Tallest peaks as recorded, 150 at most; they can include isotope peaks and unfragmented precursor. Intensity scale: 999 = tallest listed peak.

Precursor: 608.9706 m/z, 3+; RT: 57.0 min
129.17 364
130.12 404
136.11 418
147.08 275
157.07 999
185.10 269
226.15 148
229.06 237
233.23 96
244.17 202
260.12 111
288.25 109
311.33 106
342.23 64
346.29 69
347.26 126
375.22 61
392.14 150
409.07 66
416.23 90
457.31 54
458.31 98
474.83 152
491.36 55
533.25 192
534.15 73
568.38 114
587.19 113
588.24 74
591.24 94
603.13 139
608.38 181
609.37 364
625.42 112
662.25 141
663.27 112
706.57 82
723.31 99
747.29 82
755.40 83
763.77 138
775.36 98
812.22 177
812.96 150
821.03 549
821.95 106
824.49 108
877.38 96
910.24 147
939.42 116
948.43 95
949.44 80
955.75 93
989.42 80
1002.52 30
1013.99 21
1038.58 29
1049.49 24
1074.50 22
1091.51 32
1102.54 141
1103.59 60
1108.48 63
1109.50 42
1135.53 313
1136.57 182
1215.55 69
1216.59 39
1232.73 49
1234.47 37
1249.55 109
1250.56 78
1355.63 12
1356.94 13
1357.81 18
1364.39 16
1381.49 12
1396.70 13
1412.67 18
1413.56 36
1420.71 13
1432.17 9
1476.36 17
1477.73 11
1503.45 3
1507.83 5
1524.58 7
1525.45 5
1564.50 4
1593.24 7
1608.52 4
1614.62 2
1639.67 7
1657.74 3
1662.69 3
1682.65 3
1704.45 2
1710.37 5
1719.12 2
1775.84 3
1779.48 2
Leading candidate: AINNYNPKDFDWSLK
Match probability: 0.99
Chemical formula: C84H121N21O25 | Calculated monoisotopic mass: 1823.8842 Da | Matched intensity: 47% | Bonds covered: 12 of 14 | Measured neutral mass: 1823.890 Da | Stretches of unproven order: D9-D11
Matched peaks: {"147.08": "y1", "260.12": "y2", "347.26": "y3", "533.25": "y4", "1038.58": "y8", "1135.53": "y9", "568.38": "y9++", "1249.55": "y10", "625.42": "y10++", "1412.67": "y11", "763.77": "y12++", "821.03": "y13++", "877.38": "y14++", "185.10": "b2", "458.31": "b8++", "129.17": "y1-H2O", "157.07": "a2", "662.25": "a6", "603.13": "precursor-H2O+++", "136.11": "imm(Y)", "534.15": "y4 13C", "1136.57": "y9 13C", "1250.56": "y10 13C"}

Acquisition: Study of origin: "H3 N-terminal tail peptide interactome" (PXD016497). Organism(s): Xenopus laevis. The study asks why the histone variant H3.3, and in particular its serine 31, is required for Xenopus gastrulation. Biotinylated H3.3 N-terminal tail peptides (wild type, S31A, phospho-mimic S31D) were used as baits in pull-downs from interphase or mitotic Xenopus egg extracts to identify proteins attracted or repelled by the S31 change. The digest was prepared with trypsin. Instrument: Orbitrap Fusion, HCD. The fragment scans are low resolution (about ±0.5 m/z).